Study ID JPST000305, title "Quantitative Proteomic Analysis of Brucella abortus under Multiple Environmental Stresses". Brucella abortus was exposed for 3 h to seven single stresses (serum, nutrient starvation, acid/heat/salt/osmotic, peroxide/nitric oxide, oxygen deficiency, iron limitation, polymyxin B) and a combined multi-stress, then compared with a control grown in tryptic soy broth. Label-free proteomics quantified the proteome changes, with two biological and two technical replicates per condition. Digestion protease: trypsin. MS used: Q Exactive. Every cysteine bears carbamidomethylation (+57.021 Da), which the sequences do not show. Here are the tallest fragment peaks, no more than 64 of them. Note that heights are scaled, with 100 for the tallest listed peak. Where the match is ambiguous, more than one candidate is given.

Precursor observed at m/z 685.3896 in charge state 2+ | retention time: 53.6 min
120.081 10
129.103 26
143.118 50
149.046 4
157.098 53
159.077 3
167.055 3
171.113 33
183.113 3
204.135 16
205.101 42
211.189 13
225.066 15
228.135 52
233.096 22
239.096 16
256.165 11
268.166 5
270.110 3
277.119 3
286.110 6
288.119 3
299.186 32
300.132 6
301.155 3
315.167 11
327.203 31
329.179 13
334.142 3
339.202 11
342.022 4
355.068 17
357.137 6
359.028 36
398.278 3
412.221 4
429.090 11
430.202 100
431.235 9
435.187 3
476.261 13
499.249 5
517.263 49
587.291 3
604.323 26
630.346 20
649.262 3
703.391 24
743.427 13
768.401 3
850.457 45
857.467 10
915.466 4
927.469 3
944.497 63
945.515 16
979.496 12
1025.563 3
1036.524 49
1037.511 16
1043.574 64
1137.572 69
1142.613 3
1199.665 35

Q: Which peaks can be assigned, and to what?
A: 204.135 y2+ +GK; 517.263 y5+ +SPE; 630.346 y6+ +L; 743.427 y7+ +L; 857.467 y8+ +N; 1043.574 y10+ +VS; 1199.665 y12+ +GV; 171.113 b2+ +AV; 228.135 b3+ +G; 327.203 b4+ +V; 129.103 y1-H2O+; 315.167 y3-H2O+; 412.221 y4-H2O+; 499.249 y5-H2O+; 1025.563 y10-H2O+; 143.118 a2+; 256.165 int VGV

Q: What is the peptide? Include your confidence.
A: {"AVGVVSNLLSPEGK": "99%"}
Apparently also in the isolation window: TMTGEFVQFGPR/2 at m/z 685.33, with 233.096 b2+; 334.142 b3+; 476.261 y4+; 604.323 y5+; 703.391 y6+; 850.457 y7+; 979.496 y8+; 1036.524 y9+; 1137.572 y10+